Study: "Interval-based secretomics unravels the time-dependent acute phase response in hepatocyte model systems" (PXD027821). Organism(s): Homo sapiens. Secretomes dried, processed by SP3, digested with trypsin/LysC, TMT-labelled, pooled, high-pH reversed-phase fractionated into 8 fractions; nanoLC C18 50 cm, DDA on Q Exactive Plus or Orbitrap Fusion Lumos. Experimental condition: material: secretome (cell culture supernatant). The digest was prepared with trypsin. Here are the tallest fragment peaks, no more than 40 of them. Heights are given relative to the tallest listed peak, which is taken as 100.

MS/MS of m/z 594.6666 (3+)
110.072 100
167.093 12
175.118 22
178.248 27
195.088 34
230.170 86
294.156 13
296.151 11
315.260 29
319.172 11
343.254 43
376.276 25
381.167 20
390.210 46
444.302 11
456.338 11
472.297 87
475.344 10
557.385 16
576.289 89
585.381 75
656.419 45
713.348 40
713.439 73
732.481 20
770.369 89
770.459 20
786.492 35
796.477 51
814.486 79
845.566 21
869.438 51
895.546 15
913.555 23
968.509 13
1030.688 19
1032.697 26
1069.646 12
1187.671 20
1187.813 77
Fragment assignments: 175.12 = y1 | 319.17 = y3 | 390.21 = y4 | 576.29 = y5 | 713.35 = y6 | 770.37 = y7 | 869.44 = y8 | 968.51 = y9 | 343.25 = b1 | 472.30 = b2 | 585.38 = b3 | 656.42 = b4 | 713.44 = b5 | 814.49 = b6 | 913.56 = b7 | 1069.65 = b9 | 796.48 = b6-H2O | 895.55 = b7-H2O | 315.26 = a1 | 444.30 = a2 | 557.39 = a3 | 786.49 = a6 | 167.09 = int. GH-CO | 195.09 = int. GH | 294.16 = int. VGH | 381.17 = int. GHW | 110.07 = Imm-H | 230.17 = whole tag
Proposed sequence: (+229.16)-LEIAGTVVGHWAGSR
Match confidence: 99%
Mods: a TMT 6/10/11-plex tag on the N-terminus
Precursor error: -0.4 ppm
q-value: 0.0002
Protein: Constitutive coactivator of PPAR-gamma-like protein 1 (FAM120A, Q9NZB2)
Precursor neutral mass: 1780.978 Da
Order not shown by the fragments: G13-S14